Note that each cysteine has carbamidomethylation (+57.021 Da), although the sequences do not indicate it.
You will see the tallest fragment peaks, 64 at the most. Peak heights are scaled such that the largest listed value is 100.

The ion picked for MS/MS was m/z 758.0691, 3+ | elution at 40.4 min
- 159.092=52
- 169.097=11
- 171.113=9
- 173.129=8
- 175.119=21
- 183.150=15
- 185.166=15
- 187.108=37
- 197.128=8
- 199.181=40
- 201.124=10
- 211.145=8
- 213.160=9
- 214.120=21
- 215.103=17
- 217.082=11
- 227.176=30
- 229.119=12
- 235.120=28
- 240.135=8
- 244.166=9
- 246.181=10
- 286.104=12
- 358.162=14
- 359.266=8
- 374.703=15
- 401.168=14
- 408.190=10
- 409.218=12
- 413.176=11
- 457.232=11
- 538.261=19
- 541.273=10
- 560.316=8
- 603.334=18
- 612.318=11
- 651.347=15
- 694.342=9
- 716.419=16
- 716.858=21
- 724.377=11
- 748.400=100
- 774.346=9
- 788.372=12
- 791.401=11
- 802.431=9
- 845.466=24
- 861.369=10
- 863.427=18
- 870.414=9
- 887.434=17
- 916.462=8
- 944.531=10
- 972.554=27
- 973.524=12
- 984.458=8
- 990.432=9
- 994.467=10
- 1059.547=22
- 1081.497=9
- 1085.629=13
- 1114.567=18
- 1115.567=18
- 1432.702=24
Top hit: VNIPHYYLNVDVEIDEIVK 99%
Modifications: none
Chemical formula: C105H162N24O32
Precursor mass error: +3.0 ppm
Intensity explained: 20%
Bond coverage: 11 of 18
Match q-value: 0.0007
Neutral mass: 2271.185 Da
Residues the ladder does not order: V1-N2, I3-Y6, L8-N9, D15-E16, V18-K19
Peak assignments:
mz,ion
214.120,b2
246.181,y2
359.266,y3
603.334,y5
716.419,y6
724.377,b6
845.466,y7
870.414,b7-NH3
887.434,b7
916.462,y15-NH3++
944.531,y8
1059.547,y9
1114.567,b9
1115.567,b9 13C
Probable second peptide in the scan: DSTVSFHSFWSMDPIEAYR (3+, m/z 759.01): y1 175.119, y3 409.218, y4 538.261, y5 651.347, y6 748.400, b7 774.346, b8 861.369, y7 863.427, y8 994.467, y9 1081.497

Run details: The sample was obtained from Trichuris suis. SDS-PAGE band excised, reduced, alkylated, in-gel trypsin digestion; nano-LC on Acclaim PepMap C18 (25 cm) with acetonitrile/formic acid gradient; Q Exactive HF Orbitrap, positive mode, top-10 HCD data-dependent acquisition. The digest was prepared with trypsin.